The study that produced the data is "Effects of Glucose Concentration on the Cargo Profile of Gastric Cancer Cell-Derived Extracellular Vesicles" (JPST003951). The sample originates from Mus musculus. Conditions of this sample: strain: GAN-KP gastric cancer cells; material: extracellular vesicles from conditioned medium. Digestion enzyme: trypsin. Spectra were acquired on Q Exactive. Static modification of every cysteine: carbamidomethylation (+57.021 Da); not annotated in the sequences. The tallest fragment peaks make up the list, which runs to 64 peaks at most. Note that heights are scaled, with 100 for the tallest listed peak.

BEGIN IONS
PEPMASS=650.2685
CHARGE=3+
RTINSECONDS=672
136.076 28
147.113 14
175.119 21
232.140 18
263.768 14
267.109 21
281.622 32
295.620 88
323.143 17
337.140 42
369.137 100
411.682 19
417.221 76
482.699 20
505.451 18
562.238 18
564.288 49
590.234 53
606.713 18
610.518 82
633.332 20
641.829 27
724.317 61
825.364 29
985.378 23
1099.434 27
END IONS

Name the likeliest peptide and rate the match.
{"HEEGHM(+15.99)LNCTCFGQGR": "99%"}

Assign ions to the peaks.
175.12 y1, 232.14 y2, 267.11 b2, 295.62 b5^2+, 369.14 b6^2+, 417.22 y4, 482.70 b8^2+, 562.24 a5, 564.29 y5, 590.23 b5, 724.32 y6, 825.36 y7, 1099.43 y9